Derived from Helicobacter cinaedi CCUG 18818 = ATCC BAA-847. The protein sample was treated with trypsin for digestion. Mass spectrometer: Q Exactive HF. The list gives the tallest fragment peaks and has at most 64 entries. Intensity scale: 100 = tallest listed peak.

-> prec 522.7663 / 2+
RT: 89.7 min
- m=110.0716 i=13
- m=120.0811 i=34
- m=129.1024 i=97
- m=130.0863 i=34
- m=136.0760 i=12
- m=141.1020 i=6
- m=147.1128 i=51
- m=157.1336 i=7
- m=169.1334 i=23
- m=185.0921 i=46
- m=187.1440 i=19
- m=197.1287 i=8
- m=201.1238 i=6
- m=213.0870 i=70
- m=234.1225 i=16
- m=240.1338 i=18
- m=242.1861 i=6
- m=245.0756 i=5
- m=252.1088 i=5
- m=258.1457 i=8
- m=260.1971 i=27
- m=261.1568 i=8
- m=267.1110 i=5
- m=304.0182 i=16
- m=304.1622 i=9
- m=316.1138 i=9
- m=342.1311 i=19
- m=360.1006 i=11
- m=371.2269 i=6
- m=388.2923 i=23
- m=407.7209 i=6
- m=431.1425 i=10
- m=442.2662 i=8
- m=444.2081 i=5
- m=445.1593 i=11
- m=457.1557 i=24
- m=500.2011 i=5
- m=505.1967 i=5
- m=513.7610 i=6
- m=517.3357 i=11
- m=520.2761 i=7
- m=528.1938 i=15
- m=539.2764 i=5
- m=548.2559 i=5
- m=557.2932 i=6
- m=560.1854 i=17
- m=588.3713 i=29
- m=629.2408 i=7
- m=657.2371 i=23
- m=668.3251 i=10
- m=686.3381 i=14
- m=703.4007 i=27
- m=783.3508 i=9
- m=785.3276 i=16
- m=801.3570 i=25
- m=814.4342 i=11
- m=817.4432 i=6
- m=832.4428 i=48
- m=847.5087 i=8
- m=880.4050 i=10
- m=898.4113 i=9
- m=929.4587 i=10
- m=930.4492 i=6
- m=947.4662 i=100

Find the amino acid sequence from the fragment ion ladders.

Precursor (2+) at m/z 522.7663: neutral mass 1043.518 Da.

Take water plus a proton (19.018) as the start and read the y series from the C-terminus:
y1 147.1128: +128.0950 = K
y2 260.1971: +113.0843 = L/I
y3 388.2923: +128.0952 = K
y4 517.3357: +129.0434 = E
y5 588.3713: +71.0356 = A
y6 703.4007: +115.0294 = D
y7 832.4428: +129.0421 = E
y8 947.4662: +115.0234 = D
Last y ion to MH+: 97.06 = P

Take a proton (1.007) as the start and read the b series from the N-terminus:
b2 213.0870: +212.0797 = possibly D + P (order not shown)
b3 342.1311: +129.0441 = E
b4 457.1557: +115.0246 = D
b5 528.1938: +71.0381 = A
b6 657.2371: +129.0433 = E
b7 785.3276: +128.0905 = K
b8 898.4113: +113.0837 = L/I
From: last b ion; to: whole peptide (MH+ - H2O); difference: 128.10 = K

The sequence assigned to this spectrum is PDEDAEKIK, and its computed mass is 1043.514 Da. Telling L from I takes more than these masses.

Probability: 0.99
Labelled peaks: 129.1024 -> y1-H2O, 130.0863 -> y1-NH3, 147.1128 -> y1, 185.0921 -> a2, 213.0870 -> b2, 240.1338 -> int. EK-H2O, 242.1861 -> y2-H2O, 245.0756 -> int. DE, 258.1457 -> int. EK, 260.1971 -> y2, 316.1138 -> int. EDA, 342.1311 -> b3, 371.2269 -> int. EKI, 388.2923 -> y3, 407.7209 -> y7-H2O²⁺, 431.1425 -> int. DEDA, 442.2662 -> int. AEKI, 444.2081 -> int. DAEK, 445.1593 -> int. EDAE, 457.1557 -> b4, 500.2011 -> a5, 513.7610 -> parent-H2O²⁺, 517.3357 -> y4, 528.1938 -> b5, 588.3713 -> y5, 629.2408 -> a6, 657.2371 -> b6, 703.4007 -> y6, 785.3276 -> b7, 814.4342 -> y7-H2O, 832.4428 -> y7, 880.4050 -> b8-H2O, 898.4113 -> b8, 929.4587 -> y8-H2O, 930.4492 -> y8-NH3, 947.4662 -> y8